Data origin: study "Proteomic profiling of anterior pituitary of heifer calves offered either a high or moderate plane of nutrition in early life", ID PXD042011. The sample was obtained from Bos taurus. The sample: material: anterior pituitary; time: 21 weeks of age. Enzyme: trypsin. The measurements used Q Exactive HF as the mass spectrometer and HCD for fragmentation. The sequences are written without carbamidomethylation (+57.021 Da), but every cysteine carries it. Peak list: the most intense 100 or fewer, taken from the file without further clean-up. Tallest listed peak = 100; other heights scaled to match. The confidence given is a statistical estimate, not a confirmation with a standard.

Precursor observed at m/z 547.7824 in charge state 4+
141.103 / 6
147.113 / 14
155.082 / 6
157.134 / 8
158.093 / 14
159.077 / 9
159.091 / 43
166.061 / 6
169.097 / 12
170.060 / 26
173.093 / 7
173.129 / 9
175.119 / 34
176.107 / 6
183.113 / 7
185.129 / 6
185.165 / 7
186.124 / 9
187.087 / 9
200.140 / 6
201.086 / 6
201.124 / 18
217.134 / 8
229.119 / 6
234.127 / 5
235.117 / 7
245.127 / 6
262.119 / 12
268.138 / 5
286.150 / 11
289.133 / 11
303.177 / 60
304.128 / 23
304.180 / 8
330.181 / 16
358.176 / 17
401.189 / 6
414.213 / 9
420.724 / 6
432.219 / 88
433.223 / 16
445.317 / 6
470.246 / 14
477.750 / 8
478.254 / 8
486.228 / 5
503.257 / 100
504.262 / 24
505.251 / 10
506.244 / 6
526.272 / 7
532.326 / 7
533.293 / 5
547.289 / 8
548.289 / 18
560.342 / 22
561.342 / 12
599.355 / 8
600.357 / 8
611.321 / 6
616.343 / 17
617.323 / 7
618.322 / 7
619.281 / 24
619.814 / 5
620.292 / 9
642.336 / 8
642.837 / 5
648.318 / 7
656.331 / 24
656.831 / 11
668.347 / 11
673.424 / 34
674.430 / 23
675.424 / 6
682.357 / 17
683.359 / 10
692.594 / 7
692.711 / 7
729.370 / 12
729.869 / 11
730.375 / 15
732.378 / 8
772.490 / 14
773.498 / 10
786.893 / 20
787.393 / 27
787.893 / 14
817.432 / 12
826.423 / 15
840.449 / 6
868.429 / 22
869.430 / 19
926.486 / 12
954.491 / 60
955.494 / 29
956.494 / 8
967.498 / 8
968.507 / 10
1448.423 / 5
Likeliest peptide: RAAGGGFSLHPPYFNLAEGAR (confidence 99%)
PTMs: none; Bonds covered: 13 of 20; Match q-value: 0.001; Organism: Bos taurus; Specificity: one end was not made by the enzyme; Order taken from the database: R1-G6, S8-L9, P12-Y13
Peak labels: 157.134 internal LA-CO; 158.093 y1-NH3; 173.093 internal AE-CO; 173.129 internal SL-CO; 175.119 y1; 183.113 internal SL-H2O; 185.129 internal LA; 201.086 internal AE; 201.124 internal SL; 235.117 internal HP; 262.119 internal FN; 286.150 y3-NH3; 303.177 y3; 304.180 y3 M+1; 358.176 internal PPY; 414.213 y4-H2O; 432.219 y4; 433.223 y4 M+1; 470.246 b6; 477.750 b10++; 478.254 b10++ M+1; 486.228 y5-NH3; 503.257 y5; 504.262 y5 M+1; 526.272 b11++; 616.343 y6; 617.323 b7; 648.318 b19+++; 656.331 b13++; 656.831 b13++ M+1; 730.375 y7; 786.893 b15++; 787.393 b15++ M+1; 787.893 b15++ M+2; 817.432 b9; 954.491 b10; 955.494 b10 M+1; 956.494 b10 M+2